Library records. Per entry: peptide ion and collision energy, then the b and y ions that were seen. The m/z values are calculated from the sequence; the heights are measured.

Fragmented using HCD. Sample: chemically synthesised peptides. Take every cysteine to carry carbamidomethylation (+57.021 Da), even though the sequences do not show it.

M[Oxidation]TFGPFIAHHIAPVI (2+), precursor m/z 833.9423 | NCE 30
231.170 15 y2
249.090 66 b2
328.223 100 y3
396.159 24 b3
399.260 18 y4
670.334 16 b12(2+)
857.499 17 y8
1214.704 16 y11
1271.726 26 y12
1339.662 34 b12
1418.794 19 y13

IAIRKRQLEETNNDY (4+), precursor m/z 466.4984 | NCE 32
182.081 100 y1
185.128 8 b2
297.108 14 y2
327.222 1 b8(3+)
369.758 1 b6(2+)
370.237 4 b9(3+)
413.251 11 b10(3+)
433.788 5 b7(2+)
446.933 9 b11(3+)
454.314 1 b4
484.948 14 b12(3+)
490.330 6 b8(2+)
522.962 5 b13(3+)
554.851 29 b9(2+)
561.304 6 b14(3+)
619.372 48 b10(2+)
669.896 23 b11(2+)
726.918 79 b12(2+)
783.939 16 b13(2+)

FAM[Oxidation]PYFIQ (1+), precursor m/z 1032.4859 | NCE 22
147.076 1 y1
219.113 1 b2
366.148 14 b3
407.229 2 y3
463.201 1 b4
626.264 27 b5
667.345 93 y5
773.333 63 b6
814.380 16 y6
886.417 100 b7

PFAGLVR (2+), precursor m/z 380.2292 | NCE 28
175.119 8 y1
245.128 21 b2
274.187 2 y2
316.166 5 b3
331.703 1 y6(2+)
373.187 1 b4
387.271 2 y3
444.293 20 y4
486.271 1 b5
515.330 100 y5
585.340 1 b6
662.398 78 y6

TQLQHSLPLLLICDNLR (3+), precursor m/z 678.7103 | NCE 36
175.119 18 y1
230.114 11 b2
288.203 4 y2
339.155 2 y5(2+)
343.198 4 b3
348.177 2 b6(2+)
402.246 34 y3
404.719 4 b7(2+)
453.246 18 b8(2+)
471.256 3 b4
509.788 9 b9(2+)
517.273 22 y4
566.330 3 b10(2+)
608.315 8 b5
677.304 100 y5
695.347 18 b6
790.388 94 y6
808.431 43 b7
903.472 52 y7
905.484 8 b8
1016.556 20 y8
1018.568 32 b9
1129.640 5 y9
1131.652 11 b10
1226.693 5 y10
1244.736 3 b11

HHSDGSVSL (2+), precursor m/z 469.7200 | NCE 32
110.071 52 imm(H)
132.102 48 y1
219.134 100 y2
275.125 60 b2
311.122 12 b6(2+)
534.206 10 b5
621.238 53 b6
720.306 23 b7
807.338 13 b8

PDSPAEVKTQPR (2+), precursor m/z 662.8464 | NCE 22
213.087 4 b2
300.119 8 b3
501.278 10 y4
513.291 20 y9(2+)
556.807 100 y10(2+)
597.251 7 b6
614.320 8 y11(2+)
629.373 8 y5
696.320 6 b7
728.441 13 y6
1025.574 9 y9
1053.521 4 b10

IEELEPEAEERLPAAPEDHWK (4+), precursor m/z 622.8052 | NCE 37
147.113 9 y1
243.134 100 b2
333.192 33 y2
372.177 49 b3
406.190 39 y6(2+)
441.709 4 y7(2+)
470.251 32 y3
485.261 10 b4
525.754 2 y9(2+)
582.296 1 y10(2+)
585.278 14 y4
614.303 8 b5
625.639 13 y16(3+)
660.346 5 y11(2+)
663.315 1 b11(2+)
711.356 2 b6
714.321 16 y5
724.868 12 y12(2+)
749.362 2 y19(3+)
781.369 2 b20(3+)
789.389 10 y13(2+)
811.373 57 y6
824.908 31 y14(2+)
840.399 3 b7
882.410 9 y7
889.429 19 y15(2+)
937.955 42 y16(2+)
953.448 4 y8
1002.477 4 y17(2+)
1050.500 10 y9
1059.019 1 y18(2+)
1123.540 2 y19(2+)
1163.584 3 y10
1648.808 1 y14

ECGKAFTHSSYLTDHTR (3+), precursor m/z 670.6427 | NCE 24
175.119 20 y1
290.081 31 b2
413.226 55 y3
466.208 28 b8(2+)
509.724 40 b9(2+)
528.253 18 y4
540.259 23 y9(2+)
553.240 42 b10(2+)
608.789 19 y10(2+)
629.300 81 y5
634.772 44 b11(2+)
659.313 86 y11(2+)
691.314 47 b12(2+)
693.302 14 b6
732.847 27 y12(2+)
742.384 69 y6
768.365 99 y13(2+)
799.351 42 b14(2+)
832.413 25 y14(2+)
860.924 100 y15(2+)
867.881 13 b15(2+)
905.448 50 y7
940.939 14 y16(2+)
992.480 53 y8
1079.512 46 y9

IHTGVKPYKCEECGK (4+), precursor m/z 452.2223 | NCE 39
147.113 32 y1
204.134 41 y2
251.150 100 b2
352.198 14 b3
364.165 67 y3
390.835 5 y9(3+)
391.644 2 y6(2+)
409.219 13 b4
455.691 18 y7(2+)
493.208 27 y4
508.288 10 b5
537.223 15 y8(2+)
585.750 36 y9(2+)
622.250 23 y5
649.797 5 y10(2+)
657.337 2 b11(2+)
727.842 2 y12(2+)
778.366 3 y13(2+)
782.281 72 y6
910.376 33 y7
1073.439 24 y8
1170.492 17 y9